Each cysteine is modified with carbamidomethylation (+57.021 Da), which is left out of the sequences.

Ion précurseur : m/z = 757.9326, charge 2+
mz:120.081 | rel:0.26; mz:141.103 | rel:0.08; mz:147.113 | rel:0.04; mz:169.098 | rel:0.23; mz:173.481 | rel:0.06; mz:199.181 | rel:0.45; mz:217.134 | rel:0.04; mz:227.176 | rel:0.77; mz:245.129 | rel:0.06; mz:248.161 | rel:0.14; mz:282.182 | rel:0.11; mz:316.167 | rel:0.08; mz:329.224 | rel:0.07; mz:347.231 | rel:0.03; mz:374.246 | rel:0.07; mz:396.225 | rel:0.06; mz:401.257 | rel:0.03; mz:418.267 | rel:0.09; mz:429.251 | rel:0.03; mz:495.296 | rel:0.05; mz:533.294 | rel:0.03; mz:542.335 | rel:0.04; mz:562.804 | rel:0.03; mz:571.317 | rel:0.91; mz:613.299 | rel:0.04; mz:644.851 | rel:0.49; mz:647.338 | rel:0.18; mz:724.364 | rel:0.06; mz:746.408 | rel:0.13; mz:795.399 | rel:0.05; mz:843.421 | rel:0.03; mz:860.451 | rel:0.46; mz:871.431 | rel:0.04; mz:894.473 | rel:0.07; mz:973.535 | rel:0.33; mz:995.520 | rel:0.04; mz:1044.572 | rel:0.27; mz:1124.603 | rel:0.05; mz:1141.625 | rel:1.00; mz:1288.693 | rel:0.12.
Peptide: LLFPAINVNDAVTK
Posterior probability: 99%
Mods: none
Chemical formula: C70H115N17O20
Theoretical neutral mass: 1513.8504 Da
Precursor error: +0.1 ppm
Intensity explained: 95%
Bond coverage: 12 of 13
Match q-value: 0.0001
Measured neutral mass: 1513.851 Da
Identified fragments:
m/z 147.113: y1+
m/z 248.161: y2+
m/z 347.231: y3+
m/z 418.267: y4+
m/z 533.294: y5+
m/z 647.338: y6+
m/z 746.408: y7+
m/z 860.451: y8+
m/z 973.535: y9+
m/z 1044.572: y10+
m/z 1141.625: y11+
m/z 571.317: y11++
m/z 1288.693: y12+
m/z 644.851: y12++
m/z 227.176: b2+
m/z 374.246: b3+
m/z 542.335: b5+
m/z 329.224: y3-H2O+
m/z 843.421: y8-NH3+
m/z 1124.603: y11-NH3+
m/z 562.804: y11-NH3++
m/z 199.181: a2+
m/z 141.103: PA-CO internal
m/z 169.098: PA internal
m/z 217.134: FP-CO internal
m/z 245.129: FP internal
m/z 282.182: PAI internal
m/z 316.167: FPA internal
m/z 396.225: PAIN internal
m/z 429.251: LFPA internal
m/z 495.296: PAINV internal
m/z 120.081: immonium F

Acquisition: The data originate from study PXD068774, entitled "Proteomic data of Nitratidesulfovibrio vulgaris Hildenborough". organism=Nitratidesulfovibrio vulgaris str. Hildenborough. Conditions of this sample: strain: Hildenborough DSM 644; material: whole cell pellet; treatment: no sulfamethoxazole; dose: 0 µM; medium: hydrogen, acetate, sulfate; time: day 31, late stationary phase; extract: tryptic digest of crude extract. Proteins were digested with trypsin. These are HCD spectra acquired on Orbitrap Fusion.